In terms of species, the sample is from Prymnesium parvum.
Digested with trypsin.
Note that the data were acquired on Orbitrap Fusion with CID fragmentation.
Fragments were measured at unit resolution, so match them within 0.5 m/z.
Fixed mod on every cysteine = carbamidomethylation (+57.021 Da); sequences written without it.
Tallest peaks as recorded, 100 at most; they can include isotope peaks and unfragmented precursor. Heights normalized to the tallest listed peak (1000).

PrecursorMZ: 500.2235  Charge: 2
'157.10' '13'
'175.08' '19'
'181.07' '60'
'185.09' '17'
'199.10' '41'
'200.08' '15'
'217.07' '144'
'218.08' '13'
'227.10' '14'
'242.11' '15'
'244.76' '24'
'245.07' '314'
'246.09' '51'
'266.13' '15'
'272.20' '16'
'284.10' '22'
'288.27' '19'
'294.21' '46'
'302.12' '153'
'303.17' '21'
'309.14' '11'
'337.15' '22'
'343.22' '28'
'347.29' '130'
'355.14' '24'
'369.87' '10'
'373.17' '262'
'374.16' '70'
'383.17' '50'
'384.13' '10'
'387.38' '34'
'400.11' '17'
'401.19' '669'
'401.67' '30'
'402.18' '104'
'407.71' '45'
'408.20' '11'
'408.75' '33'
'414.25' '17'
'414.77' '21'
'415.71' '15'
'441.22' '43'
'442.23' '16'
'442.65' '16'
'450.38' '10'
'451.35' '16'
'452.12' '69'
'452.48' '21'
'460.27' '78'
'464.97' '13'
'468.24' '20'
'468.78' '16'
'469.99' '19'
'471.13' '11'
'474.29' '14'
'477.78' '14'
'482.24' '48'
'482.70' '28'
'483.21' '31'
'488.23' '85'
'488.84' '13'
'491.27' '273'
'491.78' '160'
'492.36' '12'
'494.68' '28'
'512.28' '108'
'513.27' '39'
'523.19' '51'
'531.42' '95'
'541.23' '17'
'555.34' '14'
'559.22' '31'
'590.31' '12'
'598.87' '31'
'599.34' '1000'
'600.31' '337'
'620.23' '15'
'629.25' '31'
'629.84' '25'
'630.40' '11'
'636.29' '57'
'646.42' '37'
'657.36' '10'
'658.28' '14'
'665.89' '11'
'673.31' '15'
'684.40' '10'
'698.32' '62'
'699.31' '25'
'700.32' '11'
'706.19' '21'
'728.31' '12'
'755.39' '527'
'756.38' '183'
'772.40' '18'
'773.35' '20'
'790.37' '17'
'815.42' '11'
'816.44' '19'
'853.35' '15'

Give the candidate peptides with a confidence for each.
DEGVSAM[Oxidation]FK (prob. 0.99)

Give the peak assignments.
599.34 y5, 401.19 b4, 755.39 y7, 600.31 y5 M+1, 245.07 b2, 491.27 precursor-H2O++, 373.17 a4, 756.38 y7 M+1, 302.12 b3, 217.07 a2, 512.28 y4, 488.23 b5, 698.32 y6, 383.17 b4-H2O, 294.21 y2, 441.22 y3, 513.27 y4 M+1, 559.22 b6, 699.31 y6 M+1, 284.10 b3-H2O, 442.23 y3 M+1, 384.13 b4-H2O M+1

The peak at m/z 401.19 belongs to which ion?
Ion b4 is the peak at m/z 401.19: the first 4 residues (DEGV), charge 1+.

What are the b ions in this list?
b2, b3, b4, b5 and b6.

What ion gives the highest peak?
Assignment for m/z 599.34: y5, i.e. the last 5 residues (SAMFK), charge 1+.

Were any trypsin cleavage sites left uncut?
Zero.